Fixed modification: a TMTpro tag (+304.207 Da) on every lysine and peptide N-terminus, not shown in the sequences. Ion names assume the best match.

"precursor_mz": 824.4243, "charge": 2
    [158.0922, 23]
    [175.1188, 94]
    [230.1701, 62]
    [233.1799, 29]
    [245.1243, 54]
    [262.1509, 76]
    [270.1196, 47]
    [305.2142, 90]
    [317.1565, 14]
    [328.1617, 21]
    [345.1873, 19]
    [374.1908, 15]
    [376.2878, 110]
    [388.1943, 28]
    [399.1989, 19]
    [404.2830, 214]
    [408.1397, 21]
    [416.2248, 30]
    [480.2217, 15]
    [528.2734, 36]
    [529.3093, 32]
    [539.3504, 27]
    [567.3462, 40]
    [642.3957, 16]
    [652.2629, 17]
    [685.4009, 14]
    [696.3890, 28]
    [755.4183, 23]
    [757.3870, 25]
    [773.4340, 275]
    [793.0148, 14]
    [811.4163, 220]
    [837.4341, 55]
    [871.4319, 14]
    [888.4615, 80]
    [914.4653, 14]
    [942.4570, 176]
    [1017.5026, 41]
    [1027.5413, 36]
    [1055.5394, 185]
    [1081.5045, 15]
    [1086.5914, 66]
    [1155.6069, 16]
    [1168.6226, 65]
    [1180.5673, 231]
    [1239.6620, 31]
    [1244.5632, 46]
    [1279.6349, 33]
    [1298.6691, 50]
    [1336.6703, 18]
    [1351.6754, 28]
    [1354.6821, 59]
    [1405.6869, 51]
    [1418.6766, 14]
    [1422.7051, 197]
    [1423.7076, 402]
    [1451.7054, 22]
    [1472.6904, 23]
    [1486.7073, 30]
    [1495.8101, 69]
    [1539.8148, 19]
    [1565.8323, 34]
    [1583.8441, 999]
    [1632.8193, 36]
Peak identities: 158.0922 (y1-NH3), 175.1188 (y1), 245.1243 (y2-NH3), 262.1509 (y2), 305.2142 (intact tag), 345.1873 (y6-NH3++), 376.2878 (a1), 404.2830 (b1), 408.1397 (YED internal), 416.2248 (y4-CH4SO), 480.2217 (y4), 529.3093 (y5-CH4SO), 539.3504 (a2), 567.3462 (b2), 642.3957 (y6-CH4SO), 696.3890 (b3), 773.4340 (y7-CH4SO), 811.4163 (b4), 837.4341 (y7), 888.4615 (y8-CH4SO), 914.4653 (a5), 942.4570 (b5), 1017.5026 (y9-CH4SO), 1027.5413 (a6), 1055.5394 (b6), 1081.5045 (y9), 1168.6226 (b7), 1180.5673 (y10-CH4SO), 1239.6620 (b8), 1244.5632 (y10)
Putative IDs:
1. VYEDMILAM(ox)SR (99%)
PTMs: oxidation on M9 | Theoretical neutral mass: 1646.8333 Da | Precursor error: +0.5 ppm | Explained intensity: 48% | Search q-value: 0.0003 | Organism: Mus musculus | Residues the ladder does not order: none

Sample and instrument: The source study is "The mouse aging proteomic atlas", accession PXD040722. Organism of origin: Mus musculus. Sample conditions: strain: C57BL/6J; genotype: wild type; mixed in run: ages 6, 15, 24 and 30 months. Cleaved with trypsin. Measured on Orbitrap Fusion Lumos.